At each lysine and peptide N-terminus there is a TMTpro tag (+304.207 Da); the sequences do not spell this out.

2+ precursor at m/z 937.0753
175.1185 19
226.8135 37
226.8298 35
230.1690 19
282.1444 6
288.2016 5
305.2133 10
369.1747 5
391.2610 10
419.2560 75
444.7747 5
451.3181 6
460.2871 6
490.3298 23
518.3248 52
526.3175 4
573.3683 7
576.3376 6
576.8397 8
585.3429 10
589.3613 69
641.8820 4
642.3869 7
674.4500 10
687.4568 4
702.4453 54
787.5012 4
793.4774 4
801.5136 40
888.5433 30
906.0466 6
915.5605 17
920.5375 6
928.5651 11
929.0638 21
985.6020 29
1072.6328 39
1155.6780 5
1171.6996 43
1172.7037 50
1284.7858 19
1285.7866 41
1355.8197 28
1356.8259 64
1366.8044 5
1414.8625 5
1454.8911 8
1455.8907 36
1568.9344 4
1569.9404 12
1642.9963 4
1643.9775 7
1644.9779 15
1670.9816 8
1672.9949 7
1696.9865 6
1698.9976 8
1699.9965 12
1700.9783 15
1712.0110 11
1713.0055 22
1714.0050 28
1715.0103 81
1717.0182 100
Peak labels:
175.1185 y1
288.2016 y2
305.2133 intact tag
391.2610 a1
419.2560 b1
444.7747 y8 2+
460.2871 y4
490.3298 a2
518.3248 b2
573.3683 y5
589.3613 b3
674.4500 a4
702.4453 b4
787.5012 y7
801.5136 b5
888.5433 b6
928.5651 precursor-NH3 2+
929.0638 precursor-NH3 2+ isotope
985.6020 b7
1072.6328 y10
1171.6996 y11
1172.7037 y11 isotope
1284.7858 y12
1355.8197 y13
1454.8911 y14
Shortlist:
1. NVAIVSPTTLLATLR, 99%
Molecular formula: C78[13C]7H150N20[15N]2O24
Theoretical neutral mass: 1872.1369 Da
Error: -0.4 ppm
Explained intensity: 49%
Backbone bonds with an ion: 12 of 14
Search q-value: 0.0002
From protein: DNA recombination protein rmuC (Bd0545, Q6MQC9)

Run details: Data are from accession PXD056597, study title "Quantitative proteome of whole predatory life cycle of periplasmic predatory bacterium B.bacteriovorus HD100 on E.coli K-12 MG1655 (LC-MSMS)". Organism of origin: Bdellovibrio bacteriovorus HD100. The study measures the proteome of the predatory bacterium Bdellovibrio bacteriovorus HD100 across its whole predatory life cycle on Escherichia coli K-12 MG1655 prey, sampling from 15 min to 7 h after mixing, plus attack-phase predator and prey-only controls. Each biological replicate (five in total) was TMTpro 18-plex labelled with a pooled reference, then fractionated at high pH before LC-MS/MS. Experimental condition: strain: HD100 and K-12 MG1655; material: cell pellet; genotype: wild type; medium: Ca/HEPES buffer. Enzyme used for proteolysis: trypsin. Acquisition instrument: Orbitrap Fusion Lumos.